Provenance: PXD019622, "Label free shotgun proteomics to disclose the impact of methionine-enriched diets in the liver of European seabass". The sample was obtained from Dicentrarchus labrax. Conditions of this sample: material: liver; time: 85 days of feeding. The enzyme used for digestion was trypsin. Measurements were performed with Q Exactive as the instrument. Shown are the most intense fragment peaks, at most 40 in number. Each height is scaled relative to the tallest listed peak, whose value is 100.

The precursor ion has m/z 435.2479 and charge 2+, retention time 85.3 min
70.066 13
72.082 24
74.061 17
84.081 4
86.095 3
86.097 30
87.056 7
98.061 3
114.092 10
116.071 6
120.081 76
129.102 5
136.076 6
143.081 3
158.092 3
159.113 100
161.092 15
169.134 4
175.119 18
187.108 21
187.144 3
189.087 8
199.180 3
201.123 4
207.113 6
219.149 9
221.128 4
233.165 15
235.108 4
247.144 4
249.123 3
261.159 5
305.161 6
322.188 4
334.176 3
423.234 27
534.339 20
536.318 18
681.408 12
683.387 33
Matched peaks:
ion	m/z
y1 +R	175.12
y2 +F	322.19
y3 +T	423.23
y4 +L	536.32
y5 +F	683.39
b2 +SV	187.11
b3 +F	334.18
y1-NH3	158.09
y2-NH3	305.16
a2	159.11
int VF-CO	219.15
int TF-CO	221.13
int FL-CO	233.17
int VF	247.14
int TF	249.12
int FL	261.16
immonium V	72.08
immonium T	74.06
immonium L/I	86.10
immonium F	120.08
Candidate peptides:
  SVFLTFR	0.99
Chemical formula: C42H64N10O10 | Monoisotopic mass: 868.4807 Da | Mass error: +0.6 ppm | Bonds covered: 5 of 6 | Order not fixed by the main ion series: S1-V2